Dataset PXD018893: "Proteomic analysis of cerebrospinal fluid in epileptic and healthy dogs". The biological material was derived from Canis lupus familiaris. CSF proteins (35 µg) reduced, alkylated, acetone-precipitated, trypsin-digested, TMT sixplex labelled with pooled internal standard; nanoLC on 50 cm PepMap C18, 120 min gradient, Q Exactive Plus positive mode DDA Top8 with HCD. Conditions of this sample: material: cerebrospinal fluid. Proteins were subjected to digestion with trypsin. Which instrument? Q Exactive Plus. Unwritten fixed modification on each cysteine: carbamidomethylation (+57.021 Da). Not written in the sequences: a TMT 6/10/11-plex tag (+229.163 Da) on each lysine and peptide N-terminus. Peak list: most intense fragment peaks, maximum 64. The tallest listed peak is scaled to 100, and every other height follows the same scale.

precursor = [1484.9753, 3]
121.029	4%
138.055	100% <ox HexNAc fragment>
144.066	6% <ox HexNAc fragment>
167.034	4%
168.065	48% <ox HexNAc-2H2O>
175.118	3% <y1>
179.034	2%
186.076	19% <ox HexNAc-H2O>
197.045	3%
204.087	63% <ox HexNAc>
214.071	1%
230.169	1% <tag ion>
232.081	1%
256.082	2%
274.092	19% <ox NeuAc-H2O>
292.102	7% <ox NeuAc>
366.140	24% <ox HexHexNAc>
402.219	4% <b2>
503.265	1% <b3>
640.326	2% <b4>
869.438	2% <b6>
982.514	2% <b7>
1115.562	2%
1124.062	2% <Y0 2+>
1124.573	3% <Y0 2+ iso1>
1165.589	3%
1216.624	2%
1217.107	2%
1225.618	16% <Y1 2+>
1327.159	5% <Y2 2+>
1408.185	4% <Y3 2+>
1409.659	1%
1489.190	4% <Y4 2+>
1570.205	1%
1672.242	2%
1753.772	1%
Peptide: GDTHTQIMQGLGFN[Glycan:HexNAc4Hex5NeuAc2]LTER with an M+1 precursor
Chance of being right: 0.90
PTMs: an N-glycan of composition HexNAc4Hex5NeuAc2 on N14 | Monoisotopic mass: 4450.9041 Da | Backbone bonds with an ion: 6 of 17 | Measured neutral mass: 4451.904 Da (M+1 peak)